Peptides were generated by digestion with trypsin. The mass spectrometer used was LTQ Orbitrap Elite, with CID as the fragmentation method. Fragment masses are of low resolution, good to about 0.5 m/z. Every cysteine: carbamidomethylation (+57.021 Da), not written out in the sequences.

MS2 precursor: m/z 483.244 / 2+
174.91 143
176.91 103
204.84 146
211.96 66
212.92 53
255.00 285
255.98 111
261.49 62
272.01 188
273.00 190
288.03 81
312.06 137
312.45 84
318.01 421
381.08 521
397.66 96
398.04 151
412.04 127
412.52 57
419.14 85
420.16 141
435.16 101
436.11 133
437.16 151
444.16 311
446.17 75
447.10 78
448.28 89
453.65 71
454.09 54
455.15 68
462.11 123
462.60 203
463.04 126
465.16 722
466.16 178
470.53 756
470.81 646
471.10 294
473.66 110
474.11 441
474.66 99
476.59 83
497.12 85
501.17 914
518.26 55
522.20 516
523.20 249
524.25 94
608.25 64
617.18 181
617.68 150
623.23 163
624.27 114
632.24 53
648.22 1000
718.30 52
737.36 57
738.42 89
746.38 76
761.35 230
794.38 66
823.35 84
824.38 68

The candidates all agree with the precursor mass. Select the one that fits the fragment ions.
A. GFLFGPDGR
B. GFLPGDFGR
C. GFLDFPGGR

Candidate A.

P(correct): 98%
Peaks accounted for: y1 = 174.91, b3 = 318.01, y7++ = 381.08, a4 = 437.16, y4 = 444.16, b4-H2O = 447.10, b4 = 465.16, b4 13C = 466.16, precursor-H2O++ = 474.11, y5 = 501.17, b5 = 522.20, y6 = 648.22, y7 = 761.35